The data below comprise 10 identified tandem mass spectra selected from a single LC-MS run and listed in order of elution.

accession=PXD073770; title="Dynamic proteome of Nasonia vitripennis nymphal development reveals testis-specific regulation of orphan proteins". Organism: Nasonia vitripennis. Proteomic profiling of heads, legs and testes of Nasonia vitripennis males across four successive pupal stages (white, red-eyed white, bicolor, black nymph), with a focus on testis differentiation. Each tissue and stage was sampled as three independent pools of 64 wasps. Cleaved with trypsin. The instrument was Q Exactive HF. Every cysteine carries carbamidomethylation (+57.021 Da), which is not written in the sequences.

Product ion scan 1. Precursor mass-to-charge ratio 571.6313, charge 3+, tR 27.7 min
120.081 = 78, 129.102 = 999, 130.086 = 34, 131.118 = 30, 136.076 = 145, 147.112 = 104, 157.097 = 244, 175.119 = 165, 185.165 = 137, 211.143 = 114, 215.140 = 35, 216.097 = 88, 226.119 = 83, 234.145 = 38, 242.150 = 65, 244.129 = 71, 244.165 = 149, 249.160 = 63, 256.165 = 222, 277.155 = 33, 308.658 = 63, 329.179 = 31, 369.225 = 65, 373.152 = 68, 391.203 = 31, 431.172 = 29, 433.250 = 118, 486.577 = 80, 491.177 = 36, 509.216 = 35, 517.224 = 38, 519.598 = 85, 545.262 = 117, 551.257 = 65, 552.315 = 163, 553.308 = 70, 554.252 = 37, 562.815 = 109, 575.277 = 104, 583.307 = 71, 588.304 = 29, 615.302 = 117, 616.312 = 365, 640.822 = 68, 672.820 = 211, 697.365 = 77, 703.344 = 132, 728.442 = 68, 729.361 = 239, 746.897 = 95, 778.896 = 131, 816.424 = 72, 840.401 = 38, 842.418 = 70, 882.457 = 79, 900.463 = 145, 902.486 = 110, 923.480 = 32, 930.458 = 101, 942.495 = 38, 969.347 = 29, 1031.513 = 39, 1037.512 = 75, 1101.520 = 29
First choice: GVVIDKNFSHPQM(+15.99)PK (confidence 0.99)
Share of listed intensity explained: 61%
Fragment matches: {"147.112": "y1", "244.165": "y2", "391.203": "y3", "616.312": "y5", "308.658": "y5^2", "840.401": "y7", "1101.520": "y9", "551.257": "y9^2", "615.302": "y10^2", "672.820": "y11^2", "729.361": "y12^2", "486.577": "y12^3", "778.896": "y13^2", "519.598": "y13^3", "157.097": "b2", "256.165": "b3", "130.086": "y1-NH3", "552.315": "y5-CH4SO", "1037.512": "y9-CH4SO", "583.307": "y10-CH4SO^2", "640.822": "y11-CH4SO^2", "697.365": "y12-CH4SO^2", "746.897": "y13-CH4SO^2", "942.495": "b9-H2O", "129.102": "a2", "226.119": "internal-PQ", "244.129": "internal-DK", "373.152": "internal-PQM(+15.99)", "120.081": "Imm-F"}

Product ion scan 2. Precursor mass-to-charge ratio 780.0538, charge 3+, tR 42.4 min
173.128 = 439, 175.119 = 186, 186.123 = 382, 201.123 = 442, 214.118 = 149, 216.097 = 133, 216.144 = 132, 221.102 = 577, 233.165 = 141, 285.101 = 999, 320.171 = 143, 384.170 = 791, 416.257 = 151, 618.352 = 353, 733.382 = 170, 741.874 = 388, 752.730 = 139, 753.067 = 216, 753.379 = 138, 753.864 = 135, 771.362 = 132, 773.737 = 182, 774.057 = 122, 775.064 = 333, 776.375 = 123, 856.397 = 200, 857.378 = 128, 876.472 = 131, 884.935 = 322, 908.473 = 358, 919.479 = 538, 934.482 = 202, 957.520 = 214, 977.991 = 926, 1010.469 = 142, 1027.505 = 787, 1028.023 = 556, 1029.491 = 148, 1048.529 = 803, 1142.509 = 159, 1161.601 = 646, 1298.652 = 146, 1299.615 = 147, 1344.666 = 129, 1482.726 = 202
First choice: M(+15.99)HVSVTANPSHLESVDSVTVGR (confidence 0.99)
Share of listed intensity explained: 62%
Fragment matches: {"175.119": "y1", "618.352": "y6", "733.382": "y7", "919.479": "y9", "1048.529": "y10", "1161.601": "y11", "1298.652": "y12", "1482.726": "y14", "741.874": "y14^2", "884.935": "y17^2", "934.482": "y18^2", "977.991": "y19^2", "285.101": "b2", "384.170": "b3", "856.397": "b8", "753.864": "b14^2", "221.102": "b2-CH4SO", "320.171": "b3-CH4SO", "774.057": "precursor-H2O^3", "173.128": "internal-VT-CO", "201.123": "internal-VT"}

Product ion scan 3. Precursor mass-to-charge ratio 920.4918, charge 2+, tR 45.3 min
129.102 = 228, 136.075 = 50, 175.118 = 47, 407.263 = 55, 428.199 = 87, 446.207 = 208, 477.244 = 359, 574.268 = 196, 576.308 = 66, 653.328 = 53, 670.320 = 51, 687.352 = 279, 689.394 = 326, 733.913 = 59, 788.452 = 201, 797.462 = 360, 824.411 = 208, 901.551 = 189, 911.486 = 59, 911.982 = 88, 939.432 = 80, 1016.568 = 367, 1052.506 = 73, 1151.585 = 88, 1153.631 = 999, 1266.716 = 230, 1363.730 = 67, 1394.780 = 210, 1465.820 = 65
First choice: MDKAQIHDIVLVGGSTR (confidence 0.99)
Share of listed intensity explained: 92%
Fragment matches: {"175.118": "y1", "477.244": "y5", "576.308": "y6", "689.394": "y7", "788.452": "y8", "901.551": "y9", "1016.568": "y10", "1153.631": "y11", "1266.716": "y12", "1394.780": "y13", "1465.820": "y14", "797.462": "y15^2", "446.207": "b4", "574.268": "b5", "687.352": "b6", "824.411": "b7", "939.432": "b8", "1052.506": "b9", "1151.585": "b10", "1363.730": "b12", "428.199": "b4-H2O", "670.320": "b6-NH3", "911.486": "precursor-H2O^2", "911.982": "precursor-NH3^2"}

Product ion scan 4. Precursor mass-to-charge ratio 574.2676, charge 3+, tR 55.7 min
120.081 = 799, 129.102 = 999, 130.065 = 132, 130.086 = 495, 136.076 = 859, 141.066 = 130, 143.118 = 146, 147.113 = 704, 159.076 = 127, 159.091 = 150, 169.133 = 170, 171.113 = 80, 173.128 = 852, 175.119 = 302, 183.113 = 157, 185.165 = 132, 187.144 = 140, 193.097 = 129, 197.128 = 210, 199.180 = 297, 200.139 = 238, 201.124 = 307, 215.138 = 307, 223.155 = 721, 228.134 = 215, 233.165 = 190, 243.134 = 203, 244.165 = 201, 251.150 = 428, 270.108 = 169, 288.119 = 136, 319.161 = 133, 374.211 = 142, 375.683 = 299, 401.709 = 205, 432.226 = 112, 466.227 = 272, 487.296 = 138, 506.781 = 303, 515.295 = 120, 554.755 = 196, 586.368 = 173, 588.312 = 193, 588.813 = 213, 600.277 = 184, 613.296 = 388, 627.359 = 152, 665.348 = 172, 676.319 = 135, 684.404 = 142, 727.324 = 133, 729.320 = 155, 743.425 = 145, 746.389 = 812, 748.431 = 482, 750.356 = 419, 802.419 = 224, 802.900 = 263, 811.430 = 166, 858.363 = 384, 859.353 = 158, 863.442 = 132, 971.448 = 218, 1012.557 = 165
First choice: HIEGYEEIHFFGDK (confidence 0.90)
Share of listed intensity explained: 45%
Fragment matches: {"147.113": "y1", "319.161": "y3", "466.227": "y4", "613.296": "y5", "750.356": "y6", "375.683": "y6^2", "863.442": "y7", "432.226": "y7^2", "251.150": "b2", "600.277": "b5", "729.320": "b6", "858.363": "b7", "971.448": "b8", "554.755": "b9^2", "129.102": "y1-H2O", "130.086": "y1-NH3", "727.324": "y12-NH3^2", "223.155": "a2", "120.081": "Imm-F", "136.076": "Imm-Y"}
Likely interfering peptide: DATLCVIAAGR, 2+, precursor 573.80. Ions: y1 175.119, b3 288.119, y4 374.211, y5 487.296, y6 586.368

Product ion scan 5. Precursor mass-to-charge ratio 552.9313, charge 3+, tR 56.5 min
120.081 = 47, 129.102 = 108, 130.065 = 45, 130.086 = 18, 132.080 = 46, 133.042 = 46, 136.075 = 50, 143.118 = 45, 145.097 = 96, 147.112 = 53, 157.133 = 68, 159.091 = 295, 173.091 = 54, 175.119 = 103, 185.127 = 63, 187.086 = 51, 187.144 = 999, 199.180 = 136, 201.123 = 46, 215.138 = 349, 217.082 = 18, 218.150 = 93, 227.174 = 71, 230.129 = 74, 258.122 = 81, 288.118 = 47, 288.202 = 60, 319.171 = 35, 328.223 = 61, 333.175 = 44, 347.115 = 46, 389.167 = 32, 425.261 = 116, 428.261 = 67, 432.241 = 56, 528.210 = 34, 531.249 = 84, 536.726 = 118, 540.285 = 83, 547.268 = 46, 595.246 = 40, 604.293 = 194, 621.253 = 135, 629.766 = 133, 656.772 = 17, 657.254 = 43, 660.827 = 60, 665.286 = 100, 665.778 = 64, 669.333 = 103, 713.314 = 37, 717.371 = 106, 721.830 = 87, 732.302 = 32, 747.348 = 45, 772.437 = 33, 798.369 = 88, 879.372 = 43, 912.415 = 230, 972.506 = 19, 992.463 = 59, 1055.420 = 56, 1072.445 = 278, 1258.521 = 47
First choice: TLLAWCNEEDHLR (confidence 0.99)
Share of listed intensity explained: 68%
Fragment matches: {"175.119": "y1", "288.202": "y2", "425.261": "y3", "540.285": "y4", "669.333": "y5", "798.369": "y6", "912.415": "y7", "1072.445": "y8", "536.726": "y8^2", "1258.521": "y9", "629.766": "y9^2", "665.286": "y10^2", "721.830": "y11^2", "215.138": "b2", "328.223": "b3", "1055.420": "y8-NH3", "528.210": "y8-NH3^2", "621.253": "y9-NH3^2", "656.772": "y10-NH3^2", "713.314": "y11-NH3^2", "187.144": "a2", "157.133": "internal-LA-CO", "185.127": "internal-LA", "199.180": "internal-LL-CO", "227.174": "internal-LL", "230.129": "internal-AW-CO", "258.122": "internal-AW", "347.115": "internal-WC", "133.042": "Imm-C(cam)", "159.091": "Imm-W"}

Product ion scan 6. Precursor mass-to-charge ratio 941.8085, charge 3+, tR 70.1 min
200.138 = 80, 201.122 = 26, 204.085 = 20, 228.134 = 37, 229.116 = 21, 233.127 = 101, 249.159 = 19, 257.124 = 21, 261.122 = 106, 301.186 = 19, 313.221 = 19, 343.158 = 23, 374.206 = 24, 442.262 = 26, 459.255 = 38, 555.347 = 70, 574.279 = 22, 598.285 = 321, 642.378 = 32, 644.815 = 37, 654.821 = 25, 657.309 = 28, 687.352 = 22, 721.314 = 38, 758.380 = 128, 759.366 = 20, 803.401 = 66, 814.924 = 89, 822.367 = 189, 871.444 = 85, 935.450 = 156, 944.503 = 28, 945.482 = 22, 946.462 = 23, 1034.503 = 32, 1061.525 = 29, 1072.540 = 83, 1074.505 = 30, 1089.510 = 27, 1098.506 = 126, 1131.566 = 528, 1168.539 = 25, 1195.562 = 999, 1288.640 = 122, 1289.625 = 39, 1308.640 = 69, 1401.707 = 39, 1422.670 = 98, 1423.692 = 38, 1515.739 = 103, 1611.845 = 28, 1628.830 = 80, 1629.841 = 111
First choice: AKIELSSSQQTDINLPYLTM(+15.99)DASGPK (confidence 0.99)
Share of listed intensity explained: 90%
Fragment matches: {"301.186": "y3", "459.255": "y5", "574.279": "y6", "721.314": "y7", "822.367": "y8", "935.450": "y9", "1098.506": "y10", "1195.562": "y11", "598.285": "y11^2", "1308.640": "y12", "654.821": "y12^2", "1422.670": "y13", "200.138": "b2", "313.221": "b3", "442.262": "b4", "555.347": "b5", "642.378": "b6", "944.503": "b9", "1072.540": "b10", "1288.640": "b12", "644.815": "b12^2", "1401.707": "b13", "1515.739": "b14", "758.380": "b14^2", "1628.830": "b15", "814.924": "b15^2", "871.444": "y9-CH4SO", "1034.503": "y10-CH4SO", "1131.566": "y11-CH4SO", "201.122": "internal-LS", "228.134": "internal-IN", "229.116": "internal-DI", "233.127": "internal-PY-CO", "257.124": "internal-QQ", "261.122": "internal-PY", "343.158": "internal-DIN", "374.206": "internal-LPY", "1629.841": "b15 M+1"}

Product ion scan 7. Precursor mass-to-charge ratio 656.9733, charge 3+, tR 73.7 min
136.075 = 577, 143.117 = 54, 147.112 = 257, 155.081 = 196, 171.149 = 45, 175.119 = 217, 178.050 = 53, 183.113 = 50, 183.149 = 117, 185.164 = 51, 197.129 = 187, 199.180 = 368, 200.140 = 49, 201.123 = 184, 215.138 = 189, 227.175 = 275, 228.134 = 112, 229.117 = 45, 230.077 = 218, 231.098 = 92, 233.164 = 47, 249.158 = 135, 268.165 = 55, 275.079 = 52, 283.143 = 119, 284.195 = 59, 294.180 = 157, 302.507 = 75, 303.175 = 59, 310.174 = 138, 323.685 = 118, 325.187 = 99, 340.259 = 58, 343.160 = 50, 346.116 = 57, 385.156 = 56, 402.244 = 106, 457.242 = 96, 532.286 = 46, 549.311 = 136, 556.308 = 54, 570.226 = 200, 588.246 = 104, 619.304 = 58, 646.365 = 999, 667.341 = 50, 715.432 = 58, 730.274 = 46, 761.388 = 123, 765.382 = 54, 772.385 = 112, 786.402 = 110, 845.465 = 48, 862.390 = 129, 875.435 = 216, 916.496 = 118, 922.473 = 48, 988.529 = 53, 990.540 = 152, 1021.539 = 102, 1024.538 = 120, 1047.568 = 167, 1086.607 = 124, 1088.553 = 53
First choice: EICNAYTELNDPFVQR (confidence 0.99)
Share of listed intensity explained: 40%
Fragment matches: {"175.119": "y1", "303.175": "y2", "402.244": "y3", "549.311": "y4", "646.365": "y5", "323.685": "y5^2", "761.388": "y6", "875.435": "y7", "988.529": "y8", "588.246": "b5", "532.286": "y4-NH3", "385.156": "b3-H2O", "570.226": "b5-H2O", "215.138": "a2", "343.160": "internal-LND", "346.116": "internal-CNA", "136.075": "Imm-Y"}

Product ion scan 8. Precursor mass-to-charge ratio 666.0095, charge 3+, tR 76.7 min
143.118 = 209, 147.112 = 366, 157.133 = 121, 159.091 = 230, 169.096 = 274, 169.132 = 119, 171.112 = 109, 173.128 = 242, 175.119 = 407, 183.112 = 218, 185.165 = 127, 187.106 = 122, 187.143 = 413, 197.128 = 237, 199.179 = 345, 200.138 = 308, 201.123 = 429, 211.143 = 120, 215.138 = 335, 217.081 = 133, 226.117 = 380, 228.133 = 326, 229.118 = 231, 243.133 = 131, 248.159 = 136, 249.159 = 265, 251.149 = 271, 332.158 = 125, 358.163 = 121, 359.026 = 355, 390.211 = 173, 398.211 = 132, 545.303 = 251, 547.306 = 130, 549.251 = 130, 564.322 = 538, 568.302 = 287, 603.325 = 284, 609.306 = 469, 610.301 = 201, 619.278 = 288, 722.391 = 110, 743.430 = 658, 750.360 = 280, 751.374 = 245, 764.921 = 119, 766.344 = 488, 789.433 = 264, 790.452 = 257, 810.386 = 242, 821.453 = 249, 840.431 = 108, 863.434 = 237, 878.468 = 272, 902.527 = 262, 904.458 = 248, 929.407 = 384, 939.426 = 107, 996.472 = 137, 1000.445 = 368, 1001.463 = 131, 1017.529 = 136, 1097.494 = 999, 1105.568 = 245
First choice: TISNAVITVPAYFNDSQR (confidence 0.90)
Share of listed intensity explained: 28%
Fragment matches: {"175.119": "y1", "390.211": "y3", "619.278": "y5", "766.344": "y6", "929.407": "y7", "1000.445": "y8", "1097.494": "y9", "549.251": "y9^2", "215.138": "b2", "197.128": "b2-H2O", "568.302": "b6-H2O", "187.143": "a2", "332.158": "internal-PAY"}

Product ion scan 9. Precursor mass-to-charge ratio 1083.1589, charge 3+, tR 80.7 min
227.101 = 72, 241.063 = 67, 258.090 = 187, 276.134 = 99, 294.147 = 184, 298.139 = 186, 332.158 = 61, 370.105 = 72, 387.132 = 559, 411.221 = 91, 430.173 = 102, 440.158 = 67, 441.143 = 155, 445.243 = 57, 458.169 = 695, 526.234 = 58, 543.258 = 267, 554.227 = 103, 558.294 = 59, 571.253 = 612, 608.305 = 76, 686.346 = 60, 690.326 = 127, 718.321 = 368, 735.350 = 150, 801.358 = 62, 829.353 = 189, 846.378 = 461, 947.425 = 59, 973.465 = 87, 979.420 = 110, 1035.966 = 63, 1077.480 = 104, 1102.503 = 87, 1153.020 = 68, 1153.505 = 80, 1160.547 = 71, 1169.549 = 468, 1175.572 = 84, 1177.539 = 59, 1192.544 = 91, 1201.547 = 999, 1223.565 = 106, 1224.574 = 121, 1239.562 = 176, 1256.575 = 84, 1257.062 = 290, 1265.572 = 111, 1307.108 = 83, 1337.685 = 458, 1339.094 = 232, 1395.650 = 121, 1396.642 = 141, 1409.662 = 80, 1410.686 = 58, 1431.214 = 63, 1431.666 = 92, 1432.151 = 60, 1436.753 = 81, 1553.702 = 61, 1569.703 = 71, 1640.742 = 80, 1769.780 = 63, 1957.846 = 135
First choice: CPEALFQPSFLGMEACGIHETTYNSIM(+15.99)K (confidence 0.99)
Share of listed intensity explained: 80%
Fragment matches: {"294.147": "y2", "608.305": "y5", "973.465": "y8", "1102.503": "y9", "1239.562": "y10", "1409.662": "y12", "1569.703": "y13", "1640.742": "y14", "1769.780": "y15", "1957.846": "y17", "979.420": "y17^2", "1035.966": "y18^2", "1153.020": "y20^2", "1201.547": "y21^2", "1265.572": "y22^2", "1339.094": "y23^2", "1395.650": "y24^2", "258.090": "b2", "387.132": "b3", "458.169": "b4", "571.253": "b5", "718.321": "b6", "846.378": "b7", "1177.539": "b10", "1175.572": "y10-CH4SO", "947.425": "y17-CH4SO^2", "1169.549": "y21-CH4SO^2", "1192.544": "y21-H2O^2", "1256.575": "y22-H2O^2", "1257.062": "y22-NH3^2", "1307.108": "y23-CH4SO^2", "440.158": "b4-H2O", "829.353": "b7-NH3", "430.173": "a4", "543.258": "a5", "690.326": "a6", "1077.480": "precursor-NH3^3", "227.101": "internal-PE", "276.134": "internal-FQ", "298.139": "internal-PEA", "332.158": "internal-PSF", "411.221": "internal-PEAL", "445.243": "internal-PSFL", "558.294": "internal-PEALF", "686.346": "internal-PEALFQ"}

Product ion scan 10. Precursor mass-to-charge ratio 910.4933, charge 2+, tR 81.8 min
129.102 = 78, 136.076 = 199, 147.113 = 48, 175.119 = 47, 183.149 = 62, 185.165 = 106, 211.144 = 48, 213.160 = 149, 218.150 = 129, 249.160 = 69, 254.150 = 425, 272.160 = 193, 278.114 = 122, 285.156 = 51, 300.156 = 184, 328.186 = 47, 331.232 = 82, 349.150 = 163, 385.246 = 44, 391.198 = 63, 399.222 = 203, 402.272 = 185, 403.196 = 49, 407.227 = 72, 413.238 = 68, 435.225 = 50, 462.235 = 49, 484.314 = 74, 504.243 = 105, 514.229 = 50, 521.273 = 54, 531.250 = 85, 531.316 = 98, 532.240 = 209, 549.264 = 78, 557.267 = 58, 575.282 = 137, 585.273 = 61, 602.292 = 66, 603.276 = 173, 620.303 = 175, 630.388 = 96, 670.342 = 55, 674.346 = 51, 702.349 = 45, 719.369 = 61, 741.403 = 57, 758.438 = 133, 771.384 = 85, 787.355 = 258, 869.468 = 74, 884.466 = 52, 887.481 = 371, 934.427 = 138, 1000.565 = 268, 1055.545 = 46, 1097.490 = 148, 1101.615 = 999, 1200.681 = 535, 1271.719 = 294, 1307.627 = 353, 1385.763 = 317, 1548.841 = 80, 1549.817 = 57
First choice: ASLYNAVTLEQVEALAK (confidence 0.99)
Share of listed intensity explained: 72%
Fragment matches: {"147.113": "y1", "218.150": "y2", "331.232": "y3", "402.272": "y4", "531.316": "y5", "630.388": "y6", "758.438": "y7", "887.481": "y8", "1000.565": "y9", "1101.615": "y10", "1200.681": "y11", "1271.719": "y12", "1385.763": "y13", "1548.841": "y14", "272.160": "b3", "435.225": "b4", "549.264": "b5", "620.303": "b6", "719.369": "b7", "129.102": "y1-H2O", "385.246": "y4-NH3", "741.403": "y7-NH3", "869.468": "y8-H2O", "254.150": "b3-H2O", "531.250": "b5-H2O", "532.240": "b5-NH3", "602.292": "b6-H2O", "603.276": "b6-NH3", "702.349": "b7-NH3", "407.227": "a4", "521.273": "a5", "278.114": "internal-YN", "285.156": "internal-NAV", "300.156": "internal-VEA", "349.150": "internal-YNA", "391.198": "internal-LYN", "413.238": "internal-VEAL", "462.235": "internal-LYNA", "136.076": "Imm-Y"}